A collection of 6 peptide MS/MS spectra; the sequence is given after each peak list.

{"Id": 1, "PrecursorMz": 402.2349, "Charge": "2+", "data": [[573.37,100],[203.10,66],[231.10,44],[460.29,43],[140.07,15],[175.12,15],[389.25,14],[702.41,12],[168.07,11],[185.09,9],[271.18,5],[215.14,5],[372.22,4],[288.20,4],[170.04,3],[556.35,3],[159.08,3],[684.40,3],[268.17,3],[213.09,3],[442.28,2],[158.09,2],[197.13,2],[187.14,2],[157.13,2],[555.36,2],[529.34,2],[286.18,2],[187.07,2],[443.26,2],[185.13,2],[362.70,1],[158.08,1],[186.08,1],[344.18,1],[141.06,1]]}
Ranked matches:
* TELATLR - 95%
Precursor mass error: +0.5 ppm
Intensity explained: 87%
Cleavages seen: 6 of 6
Neutral mass: 802.455 Da
Fragment annotation: int LA-CO 157.13; y(1)-NH3 158.09; y(1) 175.12; int LA 185.13; int TL-CO 187.14; int TL-H2O 197.13; a(2) 203.10; b(2)-H2O 213.09; int TL 215.14; b(2) 231.10; int LAT-H2O 268.17; y(2)-NH3 271.18; int LAT 286.18; y(2) 288.20; b(3) 344.18; y(3)-NH3 372.22; y(3) 389.25; y(4)-H2O 442.28; y(4)-NH3 443.26; y(4) 460.29; y(5)-H2O 555.36; y(5)-NH3 556.35; y(5) 573.37; y(6)-H2O 684.40; y(6) 702.41

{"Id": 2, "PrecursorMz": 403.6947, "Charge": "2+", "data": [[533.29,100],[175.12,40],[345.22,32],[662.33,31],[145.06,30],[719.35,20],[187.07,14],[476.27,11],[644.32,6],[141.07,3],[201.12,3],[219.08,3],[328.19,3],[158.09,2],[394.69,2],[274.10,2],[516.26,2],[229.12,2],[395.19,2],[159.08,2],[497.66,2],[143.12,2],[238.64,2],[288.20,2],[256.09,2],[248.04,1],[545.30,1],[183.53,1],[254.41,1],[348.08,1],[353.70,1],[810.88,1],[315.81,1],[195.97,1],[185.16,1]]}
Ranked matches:
* SGEGMGIR - 99%
Precursor mass error: -0.5 ppm
Intensity explained: 91%
Cleavages seen: 7 of 7
Protein: Pyruvate carboxylase 1 (pyc-1, O17732)
Neutral mass: 805.375 Da
Fragment annotation: b(2) 145.06; y(1)-NH3 158.09; int GE-CO 159.08; y(1) 175.12; int GE 187.07; y(4)(2+) 238.64; b(3)-H2O 256.09; b(3) 274.10; y(2) 288.20; y(3)-NH3 328.19; y(3) 345.22; parent-H2O(2+) 394.69; y(4) 476.27; y(5)-NH3 516.26; y(5) 533.29; y(6)-H2O 644.32; y(6) 662.33; y(7) 719.35

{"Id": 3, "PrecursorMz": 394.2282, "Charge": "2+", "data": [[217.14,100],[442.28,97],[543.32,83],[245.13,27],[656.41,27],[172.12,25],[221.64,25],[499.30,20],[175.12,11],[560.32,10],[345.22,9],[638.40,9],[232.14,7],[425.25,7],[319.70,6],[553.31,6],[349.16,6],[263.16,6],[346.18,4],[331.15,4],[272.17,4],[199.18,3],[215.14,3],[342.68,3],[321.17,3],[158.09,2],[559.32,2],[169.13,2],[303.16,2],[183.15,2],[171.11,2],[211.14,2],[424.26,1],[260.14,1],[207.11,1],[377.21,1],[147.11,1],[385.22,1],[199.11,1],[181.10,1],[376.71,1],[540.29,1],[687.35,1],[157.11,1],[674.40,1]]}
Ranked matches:
* MLTPLGR - 95%
Precursor mass error: -0.4 ppm
Intensity explained: 82%
Cleavages seen: 6 of 6
Protein: Serine/threonine-protein phosphatase Pgam5, mitochondrial (pgam-5, Q09422)
Neutral mass: 786.442 Da
Fragment annotation: y(1)-H2O 157.11; y(1)-NH3 158.09; int LG 171.11; y(1) 175.12; int TP-H2O 181.10; int PL-CO 183.15; int TP 199.11; int PL 211.14; int LT 215.14; a(2) 217.14; y(4)(2+) 221.64; y(2) 232.14; b(2) 245.13; y(5)-H2O(2+) 263.16; y(5)(2+) 272.17; y(6)-H2O(2+) 319.70; y(3) 345.22; b(3) 346.18; parent-H2O(2+) 385.22; y(4)-H2O 424.26; y(4)-NH3 425.25; y(4) 442.28; y(5) 543.32; y(6)-H2O 638.40; y(6) 656.41

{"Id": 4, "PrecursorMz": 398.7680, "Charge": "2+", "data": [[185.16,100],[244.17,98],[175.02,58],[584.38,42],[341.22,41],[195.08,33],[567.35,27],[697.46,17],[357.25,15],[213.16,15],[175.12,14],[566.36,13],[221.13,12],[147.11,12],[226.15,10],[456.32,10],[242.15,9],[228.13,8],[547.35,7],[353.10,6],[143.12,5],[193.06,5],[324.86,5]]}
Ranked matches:
* VLQVLPK - 98%
Precursor mass error: -0.5 ppm
Intensity explained: 72%
Cleavages seen: 6 of 6
Protein: 26S proteasome non-ATPase regulatory subunit 3 (rpn-3, Q04908)
Neutral mass: 795.521 Da
Fragment annotation: y(1) 147.11; a(2) 185.16; b(2) 213.16; y(2)-H2O 226.15; int QV 228.13; int LQ 242.15; y(2) 244.17; b(3) 341.22; y(3) 357.25; y(4) 456.32; y(5)-NH3 567.35; y(5) 584.38; y(6) 697.46

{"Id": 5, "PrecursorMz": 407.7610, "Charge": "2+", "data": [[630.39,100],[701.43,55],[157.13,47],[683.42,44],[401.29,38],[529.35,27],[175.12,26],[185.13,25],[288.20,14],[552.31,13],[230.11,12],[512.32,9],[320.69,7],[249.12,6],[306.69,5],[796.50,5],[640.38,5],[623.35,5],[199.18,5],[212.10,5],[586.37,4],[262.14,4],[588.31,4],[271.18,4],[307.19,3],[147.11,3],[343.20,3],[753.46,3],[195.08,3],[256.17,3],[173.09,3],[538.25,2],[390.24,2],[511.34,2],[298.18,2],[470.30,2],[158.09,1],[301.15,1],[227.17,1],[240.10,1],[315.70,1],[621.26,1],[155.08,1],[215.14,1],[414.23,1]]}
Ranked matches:
* LATQILR - 95%
Precursor mass error: +0.3 ppm
Intensity explained: 85%
Cleavages seen: 6 of 6
Protein: Putative rRNA methyltransferase (CELE_H06I04.3, Q9N5N9)
Neutral mass: 813.507 Da
Fragment annotation: int AT-H2O 155.08; a(2) 157.13; y(1)-NH3 158.09; int AT 173.09; y(1) 175.12; b(2) 185.13; int IL-CO 199.18; int TQ-H2O 212.10; int IL 227.17; int TQ 230.11; y(2)-NH3 271.18; y(2) 288.20; int ATQ 301.15; y(5)-H2O(2+) 306.69; y(5)-NH3(2+) 307.19; y(5)(2+) 315.70; int TQI 343.20; y(3) 401.29; b(4) 414.23; y(4)-H2O 511.34; y(4)-NH3 512.32; y(4) 529.35; y(5) 630.39; y(6)-H2O 683.42; y(6) 701.43

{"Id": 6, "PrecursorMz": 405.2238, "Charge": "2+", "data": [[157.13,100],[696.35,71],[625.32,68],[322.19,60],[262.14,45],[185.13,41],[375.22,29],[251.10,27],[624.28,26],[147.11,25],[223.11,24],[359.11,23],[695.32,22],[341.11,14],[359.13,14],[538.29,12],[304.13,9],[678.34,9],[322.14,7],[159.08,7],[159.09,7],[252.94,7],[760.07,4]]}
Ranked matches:
* LASYLDK - 98%
Precursor mass error: -0.0 ppm
Intensity explained: 73%
Cleavages seen: 6 of 6
Neutral mass: 808.433 Da
Fragment annotation: y(1) 147.11; a(2) 157.13; int AS 159.08; b(2) 185.13; int SY-CO 223.11; int SY 251.10; y(2) 262.14; int ASY-H2O 304.13; int ASY 322.14; y(3) 375.22; y(4) 538.29; y(5) 625.32; y(6)-H2O 678.34; y(6) 696.35

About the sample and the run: The sample originates from Caenorhabditis elegans. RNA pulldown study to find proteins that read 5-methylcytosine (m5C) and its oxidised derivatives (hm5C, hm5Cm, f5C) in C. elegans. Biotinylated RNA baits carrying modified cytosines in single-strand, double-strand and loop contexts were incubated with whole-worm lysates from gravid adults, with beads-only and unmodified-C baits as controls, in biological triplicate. Conditions of this sample: material: whole worm lysate, RNA bait pulldown; time: gravid adult; medium: NGM plates with E. coli HB101. Protease used: trypsin. Spectra from Q Exactive. The software merged each recognised isotope cluster into one peak at charge 1.